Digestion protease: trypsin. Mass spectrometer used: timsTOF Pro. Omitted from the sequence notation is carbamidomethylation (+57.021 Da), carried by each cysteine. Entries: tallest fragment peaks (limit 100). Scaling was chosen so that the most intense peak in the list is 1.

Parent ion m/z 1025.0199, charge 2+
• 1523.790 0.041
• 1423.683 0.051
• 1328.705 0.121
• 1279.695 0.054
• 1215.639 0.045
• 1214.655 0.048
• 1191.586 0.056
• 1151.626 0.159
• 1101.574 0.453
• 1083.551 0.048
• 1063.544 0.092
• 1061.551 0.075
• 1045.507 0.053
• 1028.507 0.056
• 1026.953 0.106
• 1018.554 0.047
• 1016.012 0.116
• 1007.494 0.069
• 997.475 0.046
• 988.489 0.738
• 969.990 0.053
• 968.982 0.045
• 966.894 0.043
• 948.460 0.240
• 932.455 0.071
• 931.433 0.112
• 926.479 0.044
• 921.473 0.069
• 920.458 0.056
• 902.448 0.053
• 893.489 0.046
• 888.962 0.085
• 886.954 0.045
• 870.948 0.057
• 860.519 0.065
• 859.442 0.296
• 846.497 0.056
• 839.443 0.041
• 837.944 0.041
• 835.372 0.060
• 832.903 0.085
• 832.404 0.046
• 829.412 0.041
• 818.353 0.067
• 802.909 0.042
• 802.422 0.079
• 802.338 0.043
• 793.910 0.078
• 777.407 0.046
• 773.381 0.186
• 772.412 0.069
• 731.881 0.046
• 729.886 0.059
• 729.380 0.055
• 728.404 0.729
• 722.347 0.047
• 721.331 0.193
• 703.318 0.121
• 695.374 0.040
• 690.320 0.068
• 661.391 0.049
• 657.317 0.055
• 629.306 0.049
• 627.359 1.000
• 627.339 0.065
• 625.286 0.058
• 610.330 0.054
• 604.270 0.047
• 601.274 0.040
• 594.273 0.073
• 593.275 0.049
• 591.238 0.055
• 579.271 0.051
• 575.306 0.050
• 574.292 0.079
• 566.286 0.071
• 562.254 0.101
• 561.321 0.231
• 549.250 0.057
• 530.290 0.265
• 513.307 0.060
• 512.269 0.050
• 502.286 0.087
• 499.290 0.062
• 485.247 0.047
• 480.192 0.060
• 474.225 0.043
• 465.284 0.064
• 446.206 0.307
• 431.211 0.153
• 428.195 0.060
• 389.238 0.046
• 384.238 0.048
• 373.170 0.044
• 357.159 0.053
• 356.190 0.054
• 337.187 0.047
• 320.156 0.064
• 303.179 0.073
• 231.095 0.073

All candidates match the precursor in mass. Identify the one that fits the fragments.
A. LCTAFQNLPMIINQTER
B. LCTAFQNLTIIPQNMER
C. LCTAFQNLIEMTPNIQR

Choice C (LCTAFQNLIEMTPNIQR).

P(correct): 0.99
Identified fragments:
| m/z | ion |
|---|---|
| 303.179 | y2 +QR |
| 627.359 | y5 +PNI |
| 728.404 | y6 +T |
| 859.442 | y7 +M |
| 988.489 | y8 +E |
| 1101.574 | y9 +I |
| 1214.655 | y10 +L |
| 1328.705 | y11 +N |
| 802.422 | y13++ +FQ |
| 837.944 | y14++ +A |
| 446.206 | b4 |
| 593.275 | b5 +F |
| 721.331 | b6 +Q |
| 835.372 | b7 +N |
| 948.460 | b8 +L |
| 1061.551 | b9 +I |
| 610.330 | y5-NH3 |
| 1083.551 | y9-H2O |
| 793.910 | y13-NH3++ |
| 829.412 | y14-NH3++ |
| 357.159 | b3-H2O |
| 428.195 | b4-H2O |
| 703.318 | b6-H2O |
| 818.353 | b7-NH3 |
| 931.433 | b8-NH3 |
| 1016.012 | precursor-H2O++ |
| 480.192 | internal-CTAF |